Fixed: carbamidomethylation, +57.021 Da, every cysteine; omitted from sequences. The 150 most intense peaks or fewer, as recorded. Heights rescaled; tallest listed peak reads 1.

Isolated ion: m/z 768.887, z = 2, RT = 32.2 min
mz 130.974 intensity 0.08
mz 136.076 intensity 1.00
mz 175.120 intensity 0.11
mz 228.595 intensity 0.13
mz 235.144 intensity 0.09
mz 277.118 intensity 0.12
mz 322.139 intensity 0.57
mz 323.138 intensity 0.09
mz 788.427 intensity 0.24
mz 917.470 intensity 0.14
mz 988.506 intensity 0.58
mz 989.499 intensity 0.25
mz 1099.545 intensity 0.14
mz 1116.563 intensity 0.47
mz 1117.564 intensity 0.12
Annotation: immonium Y 136.076, y1 175.120, b3 322.139, y7 788.427, y8 917.470, y9 988.506, y10-NH3 1099.545, y10 1116.563, y10 isotope 1117.564
Call: SAYVQAESQGLLDR
Confidence: 90%
Theoretical neutral mass: 1535.7580 Da
Protein: Beta-lactamase repressor (CCNA_01578, A0A0H3C9S9)
Position in protein: 71-84
Organism: Caulobacter vibrioides

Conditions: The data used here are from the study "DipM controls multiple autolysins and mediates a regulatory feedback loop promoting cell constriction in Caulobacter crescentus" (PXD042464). Source organism: Caulobacter vibrioides. Experimental condition: strain: NA1000 derivative; material: cells; extract: anti-FLAG co-immunoprecipitation after formaldehyde crosslinking. The peptides come from proteins digested with trypsin. Peptides were fragmented with HCD and the spectra were recorded on Q Exactive Plus.